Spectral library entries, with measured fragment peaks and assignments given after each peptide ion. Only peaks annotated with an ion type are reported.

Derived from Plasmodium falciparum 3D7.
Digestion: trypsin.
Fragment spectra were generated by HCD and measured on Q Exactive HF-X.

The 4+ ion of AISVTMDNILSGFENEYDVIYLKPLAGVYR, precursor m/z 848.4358
244.0943;87[int(EN)] 254.1508;201[b3-H2O] 272.1612;98[b3] 288.1582;82[int(SVT)] 343.1628;54[int(DNI)]
353.2201;134[b4-H2O] 361.1186;58[int(MDN)] 462.1666;67[int(TMDN)] 494.2734;83[y4] 753.9402;110[y13++]
775.4504;999[y7] 815.3707;99[b8-NH3] 832.3857;177[b8] 903.5433;320[y8] 945.4842;185[b9]
957.0101;130[y16++] 1016.6298;274[y9] 1021.5275;133[y17++] 1167.1050;236[y20++] 1179.6975;543[y10]
1223.6241;84[y21++] 1292.7802;268[y11] 1391.8412;154[y12] 1506.8613;126[y13] 1669.9149;123[y14]
How sure: 0.99

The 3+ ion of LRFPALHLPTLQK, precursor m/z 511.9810
110.0720;999[immonium H] 120.0814;280[immonium F] 129.1028;416[y1-H2O] 147.1132;270[y1] 251.1505;84[int(LH)]
258.1447;127[y2-NH3] 294.1820;101[int(LPT-H2O)] 312.1931;69[int(LPT)] 388.2556;87[y3] 418.2522;280[b7++]
440.2495;112[int(PTLQ)] 474.7940;137[b8++] 585.3531;143[b5] 586.3574;531[y5] 698.4365;762[b6]
835.4936;136[b7] 920.5848;67[a8] 948.5783;117[b8]
How sure: 0.99